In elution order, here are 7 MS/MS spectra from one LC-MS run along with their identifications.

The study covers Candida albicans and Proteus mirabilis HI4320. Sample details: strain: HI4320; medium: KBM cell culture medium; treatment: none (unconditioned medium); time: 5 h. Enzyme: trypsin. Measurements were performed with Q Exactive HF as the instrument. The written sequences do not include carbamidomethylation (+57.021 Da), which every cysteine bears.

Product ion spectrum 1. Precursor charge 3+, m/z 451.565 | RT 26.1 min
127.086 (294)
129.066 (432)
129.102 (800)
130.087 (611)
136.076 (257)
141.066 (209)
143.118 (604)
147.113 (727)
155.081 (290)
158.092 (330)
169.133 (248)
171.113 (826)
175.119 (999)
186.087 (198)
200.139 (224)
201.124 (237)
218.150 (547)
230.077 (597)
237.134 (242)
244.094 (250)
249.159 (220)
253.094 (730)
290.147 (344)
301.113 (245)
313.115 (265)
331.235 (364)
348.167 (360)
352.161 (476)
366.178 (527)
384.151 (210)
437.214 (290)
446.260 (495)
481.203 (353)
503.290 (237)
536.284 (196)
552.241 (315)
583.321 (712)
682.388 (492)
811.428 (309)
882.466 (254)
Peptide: LGADNAEVHDIAK (confidence 99%)
Fragment matches:
mz,ion
171.11,b2
129.10,y1-H2O
147.11,y1
583.32,y5
130.09,y1-NH3
143.12,a2
218.15,y2
366.18,int(EVH)
446.26,y4
682.39,y6
352.16,int(VHD)
331.24,y3
348.17,int(EVH-H2O)
481.20,int(EVHD)
811.43,y7
437.21,int(AEVH)
882.47,y8
244.09,int(GAD)
301.11,int(ADN)
201.12,y2-NH3
200.14,y2-H2O

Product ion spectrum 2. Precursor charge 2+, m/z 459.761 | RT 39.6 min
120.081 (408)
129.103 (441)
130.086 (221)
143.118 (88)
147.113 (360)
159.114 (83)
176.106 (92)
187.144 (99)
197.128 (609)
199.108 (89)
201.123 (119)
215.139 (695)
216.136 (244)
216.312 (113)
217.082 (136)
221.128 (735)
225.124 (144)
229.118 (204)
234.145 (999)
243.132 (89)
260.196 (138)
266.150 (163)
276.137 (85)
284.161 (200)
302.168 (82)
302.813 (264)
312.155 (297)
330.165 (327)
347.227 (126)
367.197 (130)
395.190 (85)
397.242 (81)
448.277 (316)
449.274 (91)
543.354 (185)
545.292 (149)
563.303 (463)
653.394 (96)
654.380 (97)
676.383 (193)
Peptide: ELIDTISK (confidence 99%)
Fragment matches:
mz,ion
234.15,y2
215.14,a2
563.30,y5
129.10,y1-H2O
147.11,y1
330.17,int(IDT)
448.28,y4
312.16,int(IDT-H2O)
216.14,y2-H2O
130.09,y1-NH3
229.12,int(ID)
284.16,int(TIS-H2O)
676.38,y6
545.29,y5-H2O
225.12,b2-H2O
217.08,int(DT)
347.23,y3
201.12,int(IS)
243.13,b2
302.17,int(TIS)

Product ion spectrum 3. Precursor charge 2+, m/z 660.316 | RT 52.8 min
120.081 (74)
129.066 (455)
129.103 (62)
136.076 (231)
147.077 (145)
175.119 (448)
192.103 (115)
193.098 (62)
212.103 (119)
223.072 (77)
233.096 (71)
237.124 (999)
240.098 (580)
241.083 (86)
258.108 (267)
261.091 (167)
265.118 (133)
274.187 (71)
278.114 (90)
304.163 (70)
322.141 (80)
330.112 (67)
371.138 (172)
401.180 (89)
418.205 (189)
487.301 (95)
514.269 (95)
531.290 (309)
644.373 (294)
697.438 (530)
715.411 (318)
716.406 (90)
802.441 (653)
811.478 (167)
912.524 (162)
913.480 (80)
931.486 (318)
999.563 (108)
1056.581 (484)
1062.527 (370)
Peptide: EQMESALLNER (confidence 99%)
Fragment matches:
mz,ion
802.44,y7
240.10,b2-H2O
175.12,y1
1062.53,y9
931.49,y8
715.41,y6
531.29,y4
644.37,y5
258.11,b2
418.21,y3
371.14,b3-H2O
261.09,int(ME)
401.18,y3-NH3
241.08,b2-NH3
913.48,y8-H2O
233.10,int(ME-CO)
304.16,y2
Another precursor seems to contribute: TYGSTNPINVVR [z=2] - b2 265.12, y2 274.19, b3 322.14, y4 487.30, y6 697.44, y7 811.48, y8 912.52, y9 999.56, y10 1056.58

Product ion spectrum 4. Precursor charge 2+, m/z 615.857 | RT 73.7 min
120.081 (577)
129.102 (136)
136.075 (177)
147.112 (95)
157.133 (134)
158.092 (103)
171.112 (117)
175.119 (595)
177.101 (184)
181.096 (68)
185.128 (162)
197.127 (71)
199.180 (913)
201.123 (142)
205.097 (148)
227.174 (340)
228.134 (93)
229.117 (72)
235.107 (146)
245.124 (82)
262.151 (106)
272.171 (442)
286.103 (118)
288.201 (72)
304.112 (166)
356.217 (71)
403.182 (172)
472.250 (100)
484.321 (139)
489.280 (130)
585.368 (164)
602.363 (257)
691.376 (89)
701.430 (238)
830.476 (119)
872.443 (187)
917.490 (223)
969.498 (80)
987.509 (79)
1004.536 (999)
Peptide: IISSEVINLSR (confidence 99%)
Fragment matches:
mz,ion
1004.54,y9
199.18,a2
175.12,y1
227.17,b2
602.36,y5
701.43,y6
403.18,int(SSEV)
304.11,int(SSE)
201.12,int(IS)
489.28,y4
830.48,y7
286.10,int(SSE-H2O)
262.15,y2
158.09,y1-NH3
472.25,y4-NH3
228.13,int(IN)
245.12,y2-NH3
987.51,y9-NH3
229.12,int(EV)

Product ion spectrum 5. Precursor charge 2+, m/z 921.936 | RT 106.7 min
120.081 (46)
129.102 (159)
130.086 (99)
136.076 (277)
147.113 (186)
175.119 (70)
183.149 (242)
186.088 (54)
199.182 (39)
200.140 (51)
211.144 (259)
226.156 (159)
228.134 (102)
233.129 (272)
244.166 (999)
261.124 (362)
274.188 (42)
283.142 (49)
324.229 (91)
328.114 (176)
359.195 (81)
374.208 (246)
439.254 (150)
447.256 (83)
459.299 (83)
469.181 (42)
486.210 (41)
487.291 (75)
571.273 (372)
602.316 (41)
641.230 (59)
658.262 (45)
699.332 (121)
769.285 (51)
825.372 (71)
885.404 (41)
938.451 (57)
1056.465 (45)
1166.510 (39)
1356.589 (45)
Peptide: YPLIDGQGNWGAPDDPK (confidence 99%)
Fragment matches:
mz,ion
244.17,y2
571.27,y5
261.12,b2
136.08,Y immonium
233.13,a2
211.14,int(PL)
374.21,b3
183.15,int(PL-CO)
147.11,y1
328.11,int(PDD)
129.10,y1-H2O
226.16,y2-H2O
439.25,int(PLID)
699.33,y7
130.09,y1-NH3
324.23,int(PLI)
459.30,a4
359.20,y3
487.29,b4
186.09,int(GQ)
1056.47,y10
1356.59,y13
885.40,y8
486.21,int(QGNW)
602.32,b5
1166.51,y11-H2O

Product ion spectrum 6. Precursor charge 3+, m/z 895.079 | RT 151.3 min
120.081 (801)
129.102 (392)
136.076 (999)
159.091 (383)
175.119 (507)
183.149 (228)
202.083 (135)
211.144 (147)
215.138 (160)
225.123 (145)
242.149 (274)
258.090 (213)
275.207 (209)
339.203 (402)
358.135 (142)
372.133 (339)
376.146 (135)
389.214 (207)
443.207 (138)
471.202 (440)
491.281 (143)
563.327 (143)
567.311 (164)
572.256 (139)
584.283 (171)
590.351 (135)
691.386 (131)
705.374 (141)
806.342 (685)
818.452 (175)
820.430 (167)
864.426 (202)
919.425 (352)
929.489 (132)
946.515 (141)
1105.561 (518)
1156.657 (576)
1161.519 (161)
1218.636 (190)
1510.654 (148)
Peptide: SSNSLTPCNVLWYNQLGMNDVDR (confidence 90%)
Fragment matches:
mz,ion
136.08,Y immonium
806.34,y7
175.12,y1
471.20,int(PCNV)
159.09,W immonium
919.43,y8
372.13,int(PCN)
389.21,y3
584.28,int(PCNVL)
1161.52,y10
1510.65,y12
358.14,b4-H2O
572.26,b6-H2O
376.15,b4
Another precursor seems to contribute: LQALHQELGDLFYPLQLDVTDKK [z=3] - b2 242.15, y2 275.21, y4 491.28, b5 563.33, y5 590.35, b6 691.39, y6 705.37, y7 818.45, b7 820.43, y8 946.52, b10 1105.56, y10 1156.66, b11 1218.64

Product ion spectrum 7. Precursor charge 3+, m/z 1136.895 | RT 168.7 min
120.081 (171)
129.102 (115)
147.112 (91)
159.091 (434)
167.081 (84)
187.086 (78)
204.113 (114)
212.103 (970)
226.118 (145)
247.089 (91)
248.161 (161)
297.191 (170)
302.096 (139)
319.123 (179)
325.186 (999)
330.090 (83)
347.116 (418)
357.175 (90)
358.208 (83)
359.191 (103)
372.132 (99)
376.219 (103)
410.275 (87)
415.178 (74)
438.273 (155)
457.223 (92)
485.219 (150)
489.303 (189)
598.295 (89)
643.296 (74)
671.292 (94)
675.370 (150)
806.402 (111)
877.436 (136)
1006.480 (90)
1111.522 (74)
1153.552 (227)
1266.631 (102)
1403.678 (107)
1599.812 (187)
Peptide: WCPNIIGPQSGGTVNDLPVHIFEAMGELQTK (confidence 90%)
Fragment matches:
mz,ion
325.19,int(PNI)
212.10,int(PN)
159.09,W immonium
347.12,b2
1153.55,b10
489.30,y4
1599.81,y14
319.12,a2
120.08,F immonium
248.16,y2
438.27,int(PNII)
675.37,y6
485.22,int(CPNI)
226.12,int(PQ)
877.44,y8
129.10,y1-H2O
806.40,y7
1403.68,y12
359.19,y3-NH3
376.22,y3
1266.63,y11
372.13,int(CPN)
671.29,b5
147.11,y1
1006.48,y9
358.21,y3-H2O
643.30,a5